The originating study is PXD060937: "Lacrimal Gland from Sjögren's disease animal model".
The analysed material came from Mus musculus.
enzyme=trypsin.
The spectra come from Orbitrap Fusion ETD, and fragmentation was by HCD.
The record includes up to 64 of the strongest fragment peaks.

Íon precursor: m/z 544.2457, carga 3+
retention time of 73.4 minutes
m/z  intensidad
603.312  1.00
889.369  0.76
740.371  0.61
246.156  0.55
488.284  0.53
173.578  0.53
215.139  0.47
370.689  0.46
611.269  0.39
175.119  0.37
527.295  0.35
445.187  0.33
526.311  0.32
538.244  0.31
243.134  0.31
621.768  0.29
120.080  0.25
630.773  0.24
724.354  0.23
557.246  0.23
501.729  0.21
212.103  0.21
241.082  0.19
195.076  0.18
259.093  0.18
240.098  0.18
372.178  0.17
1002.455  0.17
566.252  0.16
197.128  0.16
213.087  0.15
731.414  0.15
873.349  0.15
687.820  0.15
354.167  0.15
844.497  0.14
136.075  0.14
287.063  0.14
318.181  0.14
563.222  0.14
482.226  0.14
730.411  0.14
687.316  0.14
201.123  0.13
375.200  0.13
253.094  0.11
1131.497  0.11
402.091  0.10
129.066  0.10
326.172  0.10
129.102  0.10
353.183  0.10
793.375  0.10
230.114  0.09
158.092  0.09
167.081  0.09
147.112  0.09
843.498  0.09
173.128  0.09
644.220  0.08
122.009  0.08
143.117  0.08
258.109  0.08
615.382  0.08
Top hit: QELEEIC[Methylthio]HDLEAR (confidence 0.99)
Mods: methylthio (MMTS) blocking on C7
Molecular formula: C66H107N19O25S2
Theoretical neutral mass: 1629.7127 Da
Precursor mass error: +1.6 ppm
Explained intensity: 72%
Bonds covered: 11 of 12
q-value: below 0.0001
Protein match: Myosin-9 (Myh9, Q8VDD5)
Residues: 911-923
Organism: Mus musculus
Measured neutral mass: 1629.715 Da
Peak assignments: 158.092 = y1-NH3, 175.119 = y1, 215.139 = internal EL-CO, 230.114 = a2, 240.098 = b2-H2O, 241.082 = b2-NH3, 243.134 = internal EL, 246.156 = y2, 253.094 = internal HD, 258.109 = b2, 259.093 = internal EE, 287.063 = internal C[Methylthio]H, 353.183 = b3-H2O, 354.167 = b3-NH3, 370.689 = y6++, 372.178 = internal ELE, 375.200 = y3, 402.091 = internal C[Methylthio]HD, 445.187 = y7++, 482.226 = b4-H2O, 488.284 = y4, 501.729 = y8++, 538.244 = precursor-H2O+++, 557.246 = y9-H2O++, 563.222 = b9-H2O++, 566.252 = y9++, 603.312 = y5, 611.269 = b5-H2O, 621.768 = y10-H2O++, 630.773 = y10++, 687.316 = y11++, 687.820 = y11++ 13C, 724.354 = b6-H2O, 740.371 = y6, 873.349 = b7-H2O, 889.369 = y7, 1002.455 = y8, 1131.497 = y9